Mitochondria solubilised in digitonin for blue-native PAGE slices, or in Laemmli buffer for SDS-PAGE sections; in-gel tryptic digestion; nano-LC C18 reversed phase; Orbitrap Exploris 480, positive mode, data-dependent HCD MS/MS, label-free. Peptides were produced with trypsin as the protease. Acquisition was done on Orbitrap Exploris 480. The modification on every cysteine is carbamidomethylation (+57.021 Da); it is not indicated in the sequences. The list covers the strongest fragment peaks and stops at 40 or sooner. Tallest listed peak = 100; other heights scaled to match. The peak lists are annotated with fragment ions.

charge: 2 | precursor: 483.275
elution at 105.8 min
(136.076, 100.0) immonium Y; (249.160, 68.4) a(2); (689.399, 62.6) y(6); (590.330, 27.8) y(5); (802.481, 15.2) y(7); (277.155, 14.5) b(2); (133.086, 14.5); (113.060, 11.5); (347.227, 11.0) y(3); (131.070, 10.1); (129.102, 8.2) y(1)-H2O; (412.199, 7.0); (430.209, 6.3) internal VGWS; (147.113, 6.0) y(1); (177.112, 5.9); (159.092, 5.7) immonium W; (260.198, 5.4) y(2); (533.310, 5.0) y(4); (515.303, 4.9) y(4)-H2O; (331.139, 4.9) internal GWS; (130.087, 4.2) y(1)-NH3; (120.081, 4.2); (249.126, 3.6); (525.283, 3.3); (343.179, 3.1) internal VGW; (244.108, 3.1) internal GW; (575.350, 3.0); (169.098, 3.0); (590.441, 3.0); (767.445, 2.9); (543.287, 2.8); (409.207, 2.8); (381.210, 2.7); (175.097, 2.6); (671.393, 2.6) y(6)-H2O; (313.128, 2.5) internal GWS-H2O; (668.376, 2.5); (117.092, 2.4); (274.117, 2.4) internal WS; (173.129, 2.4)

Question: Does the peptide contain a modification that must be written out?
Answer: Nope.

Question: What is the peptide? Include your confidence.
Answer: YLVGWSIK 99%

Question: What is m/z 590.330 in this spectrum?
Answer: That peak, m/z 590.330, is y(5): the last 5 residues (GWSIK), charge 1+.

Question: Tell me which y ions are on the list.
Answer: y1, y2, y3, y4, y5, y6 and y7.

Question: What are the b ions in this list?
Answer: b2.

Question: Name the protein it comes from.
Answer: Small ribosomal subunit protein uS3m (VAR1, P02381), residues 323 to 330.